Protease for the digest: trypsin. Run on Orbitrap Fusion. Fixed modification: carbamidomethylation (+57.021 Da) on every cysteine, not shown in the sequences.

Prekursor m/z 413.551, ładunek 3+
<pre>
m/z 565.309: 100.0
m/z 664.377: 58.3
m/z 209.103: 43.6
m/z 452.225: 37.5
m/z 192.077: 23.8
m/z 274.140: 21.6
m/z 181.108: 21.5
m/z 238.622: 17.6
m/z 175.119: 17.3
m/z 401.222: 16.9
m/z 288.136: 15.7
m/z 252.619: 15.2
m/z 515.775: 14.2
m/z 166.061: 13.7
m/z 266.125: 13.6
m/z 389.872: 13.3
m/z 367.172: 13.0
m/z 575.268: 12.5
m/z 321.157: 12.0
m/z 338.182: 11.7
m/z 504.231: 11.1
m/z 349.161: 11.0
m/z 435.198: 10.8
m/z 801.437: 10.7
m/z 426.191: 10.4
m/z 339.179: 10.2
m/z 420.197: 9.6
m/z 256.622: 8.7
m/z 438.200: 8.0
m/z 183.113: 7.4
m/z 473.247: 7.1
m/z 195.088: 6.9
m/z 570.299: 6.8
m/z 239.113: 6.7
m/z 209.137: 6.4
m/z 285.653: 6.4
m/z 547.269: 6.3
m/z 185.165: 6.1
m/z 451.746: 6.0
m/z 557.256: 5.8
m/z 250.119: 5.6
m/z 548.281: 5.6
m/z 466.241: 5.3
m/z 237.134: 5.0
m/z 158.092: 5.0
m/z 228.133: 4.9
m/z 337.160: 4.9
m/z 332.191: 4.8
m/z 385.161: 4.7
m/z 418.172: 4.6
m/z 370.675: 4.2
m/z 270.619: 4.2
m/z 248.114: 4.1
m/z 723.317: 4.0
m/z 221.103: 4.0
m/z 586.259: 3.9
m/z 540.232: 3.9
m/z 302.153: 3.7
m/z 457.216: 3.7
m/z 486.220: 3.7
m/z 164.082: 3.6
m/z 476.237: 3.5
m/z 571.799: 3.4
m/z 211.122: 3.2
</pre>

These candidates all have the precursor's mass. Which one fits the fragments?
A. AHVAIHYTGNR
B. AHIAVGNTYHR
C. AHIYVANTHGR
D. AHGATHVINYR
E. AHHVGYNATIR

AHGATHVINYR (D).

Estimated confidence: 0.99
What each peak is:
y(1)	175.119
y(2)	338.182
y(3)	452.225
y(4)	565.309
y(5)	664.377
y(6)	801.437
y(6)++	401.222
y(7)++	451.746
y(9)++	515.775
y(10)+++	389.872
b(2)	209.103
b(3)	266.125
b(4)	337.160
b(6)	575.268
b(6)++	288.136
y(1)-NH3	158.092
y(2)-NH3	321.157
y(3)-NH3	435.198
y(4)-NH3	548.281
b(3)-H2O	248.114
b(5)-H2O	420.197
b(6)-H2O	557.256
a(2)	181.108
a(6)	547.269
int. HG	195.088
int. TH-H2O	221.103
int. IN	228.133
int. HV	237.134
int. TH	239.113
int. HGAT	367.172
Probably mixed in: RANDEHQIEQVGQK (4+, m/z 413.71): y(3) 332.191, b(4) 457.216, b(5) 586.259, b(6) 723.317